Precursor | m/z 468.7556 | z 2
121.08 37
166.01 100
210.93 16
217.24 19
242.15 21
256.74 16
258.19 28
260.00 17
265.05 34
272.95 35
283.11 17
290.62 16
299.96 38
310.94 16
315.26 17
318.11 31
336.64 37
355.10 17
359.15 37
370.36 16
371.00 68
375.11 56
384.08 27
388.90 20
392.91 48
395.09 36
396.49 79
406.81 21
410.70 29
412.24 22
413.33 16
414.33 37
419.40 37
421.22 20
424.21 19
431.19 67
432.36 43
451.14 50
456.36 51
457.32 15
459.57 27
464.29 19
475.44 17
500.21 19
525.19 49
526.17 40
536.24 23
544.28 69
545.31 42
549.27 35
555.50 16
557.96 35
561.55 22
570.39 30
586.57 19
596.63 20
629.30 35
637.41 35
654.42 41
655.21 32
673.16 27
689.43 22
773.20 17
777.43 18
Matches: {"SETLLQVF": 0.99}
Formula: C43H69N9O14; Precursor mass error: +0.3 ppm; Explained intensity: 20%; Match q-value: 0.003; Protein match: Sphingomyelin phosphodiesterase 4 (SMPD4, Q9NXE4); Position in protein: 298-305; Organism: Homo sapiens; Observed mass: 935.497 Da
Identified fragments:
166.01,y1
217.24,b2
265.05,y2
318.11,b3
375.11,y3-H2O
431.19,b4
459.57,precursor-H2O 2+
544.28,b5

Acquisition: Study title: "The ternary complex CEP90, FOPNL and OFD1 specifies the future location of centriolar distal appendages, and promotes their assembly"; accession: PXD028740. The sample was obtained from Homo sapiens. Recorded for this sample: strain: HEK293 Flp-In T-REx; material: centrosome-nucleus complexes; extract: streptavidin pull-down (BioID). Enzyme: trypsin. The fragmentation method was CID, and the measurements were made on Orbitrap Fusion. Expect fragment mass errors of up to 0.5 m/z.